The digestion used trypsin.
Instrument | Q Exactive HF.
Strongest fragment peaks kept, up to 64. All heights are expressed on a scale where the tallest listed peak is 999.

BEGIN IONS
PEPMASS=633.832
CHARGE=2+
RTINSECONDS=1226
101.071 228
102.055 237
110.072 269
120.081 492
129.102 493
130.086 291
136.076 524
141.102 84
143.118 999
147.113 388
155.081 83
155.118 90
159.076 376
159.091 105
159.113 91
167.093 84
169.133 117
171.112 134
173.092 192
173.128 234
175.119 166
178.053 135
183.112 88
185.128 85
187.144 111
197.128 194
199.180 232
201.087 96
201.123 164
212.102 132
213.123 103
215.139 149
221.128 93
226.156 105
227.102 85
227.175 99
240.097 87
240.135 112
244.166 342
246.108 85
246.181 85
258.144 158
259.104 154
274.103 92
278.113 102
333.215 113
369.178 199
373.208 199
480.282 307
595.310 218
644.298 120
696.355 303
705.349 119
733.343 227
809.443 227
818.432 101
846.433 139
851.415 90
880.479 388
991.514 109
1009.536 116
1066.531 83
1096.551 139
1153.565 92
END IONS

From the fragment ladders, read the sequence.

The precursor's neutral mass is 1265.649 Da, given m/z 633.832 and charge 2+.

We read the y series from the C-terminus, starting from water plus a proton (19.018):
y1 147.113: +128.095 = K
y2 246.181: +99.068 = V
y3 333.215: +87.034 = S
y4 480.282: +147.067 = F
y5 595.310: +115.028 = D
y6 696.355: +101.045 = T
y7 809.443: +113.088 = L/I
y8 880.479: +71.036 = A
y9 1009.536: +129.057 = E
y10 1096.551: +87.015 = S
Last y -> MH+ (whole peptide): 170.11 = L/I with the terminal +57.02

Reading the b ions from the N-terminus, with a proton (1.007) as the start:
b1 171.112: +170.105 = L/I with the terminal +57.02
b2 258.144: +87.032 = S

The peptide comes out as [+57.0215]-LSEALTDFSVK, calculated mass 1265.650 Da. Telling L from I takes more than these masses.

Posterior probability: 85%
Fragment annotation: [(102.06, "imm E"), (120.08, "imm F"), (129.10, "y1-H2O"), (130.09, "y1-NH3"), (143.12, "a1"), (147.11, "y1"), (171.11, "b1"), (240.14, "b2-H2O"), (246.18, "y2"), (258.14, "b2"), (333.22, "y3"), (369.18, "b3-H2O"), (480.28, "y4"), (595.31, "y5"), (696.36, "y6"), (809.44, "y7"), (880.48, "y8"), (991.51, "y9-H2O"), (1009.54, "y9"), (1096.55, "y10")]